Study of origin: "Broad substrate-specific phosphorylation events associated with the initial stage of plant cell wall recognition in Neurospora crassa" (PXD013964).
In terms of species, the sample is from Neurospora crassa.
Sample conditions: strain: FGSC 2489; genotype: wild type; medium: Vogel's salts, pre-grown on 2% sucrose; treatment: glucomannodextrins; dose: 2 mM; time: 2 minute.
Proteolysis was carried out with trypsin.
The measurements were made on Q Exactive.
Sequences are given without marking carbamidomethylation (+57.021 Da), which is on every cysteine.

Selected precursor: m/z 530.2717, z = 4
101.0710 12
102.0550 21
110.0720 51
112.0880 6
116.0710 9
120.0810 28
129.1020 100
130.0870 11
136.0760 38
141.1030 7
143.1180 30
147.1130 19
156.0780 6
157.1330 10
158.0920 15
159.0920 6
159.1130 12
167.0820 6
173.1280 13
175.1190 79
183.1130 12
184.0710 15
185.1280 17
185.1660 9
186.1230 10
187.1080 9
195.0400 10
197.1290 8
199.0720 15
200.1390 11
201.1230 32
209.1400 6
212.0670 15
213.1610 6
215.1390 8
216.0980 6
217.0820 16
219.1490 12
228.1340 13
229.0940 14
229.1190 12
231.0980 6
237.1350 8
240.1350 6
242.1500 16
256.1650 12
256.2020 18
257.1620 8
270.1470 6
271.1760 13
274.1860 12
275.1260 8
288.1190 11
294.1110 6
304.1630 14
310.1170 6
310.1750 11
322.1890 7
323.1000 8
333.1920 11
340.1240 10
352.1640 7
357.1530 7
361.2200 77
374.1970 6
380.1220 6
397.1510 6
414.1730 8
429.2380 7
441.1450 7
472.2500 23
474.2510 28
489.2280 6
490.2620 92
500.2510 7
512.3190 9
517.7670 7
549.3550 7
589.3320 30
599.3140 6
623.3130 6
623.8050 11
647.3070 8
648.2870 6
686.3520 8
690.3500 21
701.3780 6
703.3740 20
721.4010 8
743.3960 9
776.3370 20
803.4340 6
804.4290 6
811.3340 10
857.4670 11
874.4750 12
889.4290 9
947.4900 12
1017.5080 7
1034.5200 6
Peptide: NNQGVIVHHVDTTNVESVR
Probability: 0.99
PTMs: none | Formula: C88H144N30O31 | Calculated monoisotopic mass: 2117.0614 Da | Precursor error: -1.7 ppm | Intensity explained: 36% | Protein: Cystathionine beta-lyase (met-2, Q1K8G0) | Location: 150-168 | Organism: Neurospora crassa | Order taken from the database: V5-T12
Ions assigned:
175.1190: y1
274.1860: y2
361.2200: y3
490.2620: y4
589.3320: y5
703.3740: y6
804.4290: y7
229.0940: b2
357.1530: b3
414.1730: b4
158.0920: y1-NH3
257.1620: y2-NH3
472.2500: y4-H2O
686.3520: y6-NH3
212.0670: b2-NH3
340.1240: b3-NH3
397.1510: b4-NH3
352.1640: internal HVD
374.1970: internal VHH
101.0710: imm(Q)
102.0550: imm(E)
110.0720: imm(H)
112.0880: imm(R-NH3)